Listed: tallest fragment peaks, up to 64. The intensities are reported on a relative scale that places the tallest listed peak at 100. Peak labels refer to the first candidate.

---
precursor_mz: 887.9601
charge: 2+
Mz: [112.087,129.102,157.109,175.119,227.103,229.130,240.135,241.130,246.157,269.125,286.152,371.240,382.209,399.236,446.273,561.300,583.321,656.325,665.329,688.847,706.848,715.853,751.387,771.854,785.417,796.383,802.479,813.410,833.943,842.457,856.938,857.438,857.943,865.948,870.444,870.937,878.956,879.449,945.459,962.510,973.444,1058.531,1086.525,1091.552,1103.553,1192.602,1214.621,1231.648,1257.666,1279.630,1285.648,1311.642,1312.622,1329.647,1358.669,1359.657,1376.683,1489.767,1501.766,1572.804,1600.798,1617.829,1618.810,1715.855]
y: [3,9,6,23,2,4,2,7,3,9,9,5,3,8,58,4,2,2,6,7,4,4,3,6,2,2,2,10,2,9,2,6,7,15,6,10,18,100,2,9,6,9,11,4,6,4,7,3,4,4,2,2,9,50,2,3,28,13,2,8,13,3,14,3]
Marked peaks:
ion	m/z
R-NH3 immonium	112.09
y_1-H2O	157.11
y_1	175.12
y_2-NH3	229.13
y_2	246.16
b_2-NH3	269.13
b_2	286.15
a_3	371.24
b_3-NH3	382.21
b_3	399.24
y_4	446.27
y_5	561.30
b_5	583.32
b_11-H2O 2+	656.33
b_11 2+	665.33
y_12 2+	688.85
b_12-H2O 2+	706.85
b_12 2+	715.85
a_7	785.42
b_7-NH3	796.38
y_7	802.48
b_7	813.41
precursor-H2O 2+	878.96
precursor-NH3 2+	879.45
a_8	945.46
y_8	962.51
b_8	973.44
a_9	1058.53
b_9	1086.53
y_9	1091.55
y_10	1192.60
b_10	1214.62
y_11	1279.63
b_11-H2O	1311.64
b_11-NH3	1312.62
b_11	1329.65
y_12-H2O	1358.67
y_12-NH3	1359.66
y_12	1376.68
y_13	1489.77
a_14	1572.80
b_14	1600.80
y_14	1618.81
Best match: RELPSTEC(cam)LKDTVAR
Certainty: 0.99
PTMs: carbamidomethylation on C8; Monoisotopic mass: 1773.9043 Da; Mass error: +0.7 ppm; Matched intensity: 82%; Backbone bonds with an ion: 14 of 14; Order taken from the database: none

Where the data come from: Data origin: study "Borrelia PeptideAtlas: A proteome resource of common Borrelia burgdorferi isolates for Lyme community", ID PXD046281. Sample origin: Borreliella burgdorferi.